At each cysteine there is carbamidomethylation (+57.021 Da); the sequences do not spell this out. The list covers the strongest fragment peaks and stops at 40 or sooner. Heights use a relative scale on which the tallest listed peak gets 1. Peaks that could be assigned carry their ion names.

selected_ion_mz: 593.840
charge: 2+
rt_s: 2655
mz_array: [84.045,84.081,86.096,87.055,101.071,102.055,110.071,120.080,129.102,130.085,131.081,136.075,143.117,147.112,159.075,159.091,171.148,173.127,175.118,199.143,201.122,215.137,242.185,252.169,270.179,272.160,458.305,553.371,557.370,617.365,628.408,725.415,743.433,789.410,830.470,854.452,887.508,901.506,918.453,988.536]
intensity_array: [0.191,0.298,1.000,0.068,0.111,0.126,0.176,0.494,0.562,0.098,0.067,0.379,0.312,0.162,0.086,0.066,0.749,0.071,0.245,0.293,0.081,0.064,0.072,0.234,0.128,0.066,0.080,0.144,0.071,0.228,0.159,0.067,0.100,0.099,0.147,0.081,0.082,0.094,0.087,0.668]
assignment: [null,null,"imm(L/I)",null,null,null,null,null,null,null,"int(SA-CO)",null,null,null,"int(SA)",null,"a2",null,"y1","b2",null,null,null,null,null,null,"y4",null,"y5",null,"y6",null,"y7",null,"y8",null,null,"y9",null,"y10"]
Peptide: VVSASDAVALVR
ID confidence: 90%
Not ruled out: none found
Modified residues: none
Molecular formula: C51H91N15O17
Theoretical neutral mass: 1185.6717 Da
Matched intensity: 45%
Bond coverage: 8 of 11
Protein: Uncharacterized protein (PTTT1_LOCUS24942, A0A8J9S736)
Protein positions: 71-82
Organism: Phaeodactylum tricornutum
Residues whose order the peaks leave open: A9-V11

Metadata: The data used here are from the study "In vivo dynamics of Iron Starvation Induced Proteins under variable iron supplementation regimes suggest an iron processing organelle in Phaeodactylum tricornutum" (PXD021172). Species sampled: Phaeodactylum tricornutum. Conditions of this sample: material: cells. Digestion was done with trypsin. Mass spectrometer used: Q Exactive Plus.